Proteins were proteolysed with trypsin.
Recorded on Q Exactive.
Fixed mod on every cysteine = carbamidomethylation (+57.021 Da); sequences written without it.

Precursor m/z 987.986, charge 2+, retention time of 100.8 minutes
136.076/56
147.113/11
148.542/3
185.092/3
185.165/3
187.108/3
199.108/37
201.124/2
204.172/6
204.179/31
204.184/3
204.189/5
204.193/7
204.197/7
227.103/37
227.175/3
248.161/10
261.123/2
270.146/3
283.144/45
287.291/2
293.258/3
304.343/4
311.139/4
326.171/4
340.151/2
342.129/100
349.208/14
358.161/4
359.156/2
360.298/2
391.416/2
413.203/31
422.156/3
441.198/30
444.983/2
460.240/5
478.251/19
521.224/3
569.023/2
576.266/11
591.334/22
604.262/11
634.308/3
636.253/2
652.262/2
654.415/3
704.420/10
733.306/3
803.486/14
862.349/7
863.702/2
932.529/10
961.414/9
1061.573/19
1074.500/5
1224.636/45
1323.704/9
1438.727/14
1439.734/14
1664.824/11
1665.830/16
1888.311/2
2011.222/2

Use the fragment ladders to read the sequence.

The precursor sits at m/z 987.986 with charge 2+, so the neutral mass is 1973.957 Da.

y ladder (C-terminus first), start = water + proton (19.018):
y1 147.113: +128.095 = K
y2 248.161: +101.048 = T
y3 349.208: +101.047 = T
y4 478.251: +129.043 = E
y5 591.334: +113.083 = L/I
y6 704.420: +113.086 = L/I
y7 803.486: +99.066 = V
y8 932.529: +129.043 = E
y9 1061.573: +129.044 = E
y10 1224.636: +163.063 = Y
y11 1323.704: +99.068 = V
y12 1438.727: +115.023 = D
y14 1664.824: +226.097 = a gap consistent with E + P
Remainder from the last y ion to MH+: 310.14 = a gap consistent with F + Y

b ions in order from the N-terminus, measured from a proton (1.007):
b2 311.139: +310.132 = a gap consistent with F + Y
b? 652.262: +341.123 = a gap, left open

Combined: [310.132 Da][226.097 Da]DVYEEVLLETTK. These steps give only the mass of each gap. I and L are not distinguished.

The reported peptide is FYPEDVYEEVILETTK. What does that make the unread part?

310.132 Da is FY, whose residues add up to 310.132.
226.097 Da is PE, whose residues add up to 226.095.
Whole peptide: calculated 1973.951 Da, measured 1973.957.

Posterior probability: 0.99
Marked peaks: [(147.11, "y1"), (248.16, "y2"), (349.21, "y3"), (478.25, "y4"), (591.33, "y5"), (704.42, "y6"), (803.49, "y7"), (932.53, "y8"), (1061.57, "y9"), (1224.64, "y10"), (1323.70, "y11"), (1438.73, "y12"), (1664.82, "y14"), (311.14, "b2"), (652.26, "b5"), (460.24, "y4-H2O"), (283.14, "a2"), (199.11, "PE-CO internal"), (227.10, "PE internal"), (227.18, "IL internal"), (261.12, "YP internal"), (340.15, "EEV-H2O internal"), (342.13, "PED internal"), (358.16, "EEV internal"), (422.16, "YEE internal"), (441.20, "PEDV internal"), (521.22, "VYEE internal"), (604.26, "PEDVY internal"), (733.31, "PEDVYE internal"), (136.08, "imm Y"), (1439.73, "y12 isotope"), (1665.83, "y14 isotope")]